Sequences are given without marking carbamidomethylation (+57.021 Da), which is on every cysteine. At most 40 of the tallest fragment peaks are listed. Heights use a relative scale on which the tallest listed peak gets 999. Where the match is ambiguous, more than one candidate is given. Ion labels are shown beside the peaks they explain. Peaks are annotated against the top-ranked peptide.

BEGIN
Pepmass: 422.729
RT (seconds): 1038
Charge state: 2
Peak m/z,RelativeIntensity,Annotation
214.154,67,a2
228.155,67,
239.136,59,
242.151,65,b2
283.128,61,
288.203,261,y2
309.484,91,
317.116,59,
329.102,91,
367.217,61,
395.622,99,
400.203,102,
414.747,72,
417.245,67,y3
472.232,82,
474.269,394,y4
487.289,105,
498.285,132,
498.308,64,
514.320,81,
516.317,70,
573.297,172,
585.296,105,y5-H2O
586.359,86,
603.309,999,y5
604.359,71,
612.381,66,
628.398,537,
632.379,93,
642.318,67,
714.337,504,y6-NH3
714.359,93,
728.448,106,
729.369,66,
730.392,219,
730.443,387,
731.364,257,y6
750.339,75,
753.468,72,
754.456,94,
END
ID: LQEGEIR
Confidence in the match: 0.99
Modified residues: none | Chemical formula: C35H61N11O13 | Intensity explained: 44% | Bonds covered: 5 of 6 | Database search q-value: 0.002 | Protein's organism: Caulobacter vibrioides

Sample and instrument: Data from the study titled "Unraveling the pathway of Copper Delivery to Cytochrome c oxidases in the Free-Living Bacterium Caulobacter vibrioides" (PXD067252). Source organism: Caulobacter vibrioides NA1000. Proteolysis was carried out with trypsin. Acquired on timsTOF Pro.